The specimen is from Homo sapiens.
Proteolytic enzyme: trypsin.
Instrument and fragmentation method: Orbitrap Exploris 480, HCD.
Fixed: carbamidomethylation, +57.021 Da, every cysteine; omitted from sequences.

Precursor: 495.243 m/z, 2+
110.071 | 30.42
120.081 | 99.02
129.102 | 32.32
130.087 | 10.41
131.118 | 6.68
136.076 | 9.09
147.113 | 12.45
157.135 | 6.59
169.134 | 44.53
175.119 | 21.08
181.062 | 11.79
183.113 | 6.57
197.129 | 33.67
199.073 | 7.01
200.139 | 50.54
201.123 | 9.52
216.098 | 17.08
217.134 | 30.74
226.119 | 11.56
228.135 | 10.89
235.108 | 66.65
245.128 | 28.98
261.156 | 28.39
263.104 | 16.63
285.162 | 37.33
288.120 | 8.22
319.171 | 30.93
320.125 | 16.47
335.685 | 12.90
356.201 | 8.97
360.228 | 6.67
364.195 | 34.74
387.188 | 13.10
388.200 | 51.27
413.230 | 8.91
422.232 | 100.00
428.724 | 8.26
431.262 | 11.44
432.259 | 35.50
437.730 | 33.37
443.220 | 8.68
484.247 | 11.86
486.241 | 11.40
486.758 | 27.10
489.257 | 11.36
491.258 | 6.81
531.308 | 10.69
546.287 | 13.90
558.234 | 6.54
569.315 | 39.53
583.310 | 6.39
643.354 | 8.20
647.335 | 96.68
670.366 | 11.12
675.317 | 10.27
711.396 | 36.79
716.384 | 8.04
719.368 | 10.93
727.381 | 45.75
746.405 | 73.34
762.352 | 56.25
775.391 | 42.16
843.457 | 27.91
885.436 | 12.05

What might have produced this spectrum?
DFGTHISGR
Posterior probability: 0.99
Other contenders: none found

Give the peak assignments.
H immonium = 110.071, F immonium = 120.081, y1 = 175.119, a2 = 235.108, b2 = 263.104, y5(2+) = 285.162, y3 = 319.171, b3 = 320.125, y6(2+) = 335.685, y7(2+) = 364.195, y8-H2O(2+) = 428.724, y4 = 432.259, y8(2+) = 437.730, precursor-H2O(2+) = 486.241, b5 = 558.234, y5 = 569.315, y6 = 670.366, y7 = 727.381

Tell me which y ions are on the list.
y1, y3, y4, y5, y6, y7 and y8.

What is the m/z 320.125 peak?
m/z 320.125, ion b3, the first 3 residues (DFG), charge 1+.

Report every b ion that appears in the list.
b2, b3 and b5.

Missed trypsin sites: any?
None.